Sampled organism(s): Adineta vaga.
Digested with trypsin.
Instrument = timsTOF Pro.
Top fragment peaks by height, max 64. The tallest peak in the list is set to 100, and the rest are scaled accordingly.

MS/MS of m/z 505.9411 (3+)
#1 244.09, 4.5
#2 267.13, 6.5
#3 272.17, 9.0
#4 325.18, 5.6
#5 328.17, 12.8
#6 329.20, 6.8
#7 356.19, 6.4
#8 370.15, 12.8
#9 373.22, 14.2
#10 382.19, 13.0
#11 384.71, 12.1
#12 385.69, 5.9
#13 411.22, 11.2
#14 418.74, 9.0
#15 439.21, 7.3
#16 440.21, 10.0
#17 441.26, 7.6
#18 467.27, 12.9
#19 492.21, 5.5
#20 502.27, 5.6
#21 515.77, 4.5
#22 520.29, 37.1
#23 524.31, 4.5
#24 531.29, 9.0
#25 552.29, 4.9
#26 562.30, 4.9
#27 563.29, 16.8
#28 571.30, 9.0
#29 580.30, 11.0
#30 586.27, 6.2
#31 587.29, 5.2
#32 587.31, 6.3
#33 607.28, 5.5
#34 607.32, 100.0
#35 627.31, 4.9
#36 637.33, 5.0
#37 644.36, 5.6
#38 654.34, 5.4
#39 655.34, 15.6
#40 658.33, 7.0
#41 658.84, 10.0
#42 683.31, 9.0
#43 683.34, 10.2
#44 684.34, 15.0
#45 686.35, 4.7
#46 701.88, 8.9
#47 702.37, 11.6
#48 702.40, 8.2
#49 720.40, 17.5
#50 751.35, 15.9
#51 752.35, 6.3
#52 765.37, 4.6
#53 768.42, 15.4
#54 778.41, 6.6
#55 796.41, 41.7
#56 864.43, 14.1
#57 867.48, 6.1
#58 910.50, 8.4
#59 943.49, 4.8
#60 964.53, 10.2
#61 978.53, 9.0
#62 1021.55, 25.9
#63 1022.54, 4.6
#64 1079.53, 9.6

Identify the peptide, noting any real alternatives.
FPLHGPFLSFTPR
Estimated probability: 0.99

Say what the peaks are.
272.17 y2, 373.22 y3, 520.29 y4, 607.32 y5, 720.40 y6, 867.48 y7, 964.53 y8, 1021.55 y9, 552.29 b5, 325.18 b6++, 796.41 b7, 356.19 y3-NH3, 702.40 y6-H2O, 778.41 b7-H2O, 978.53 b9-H2O, 563.29 b10-H2O++, 768.42 a7, 439.21 int. HGPF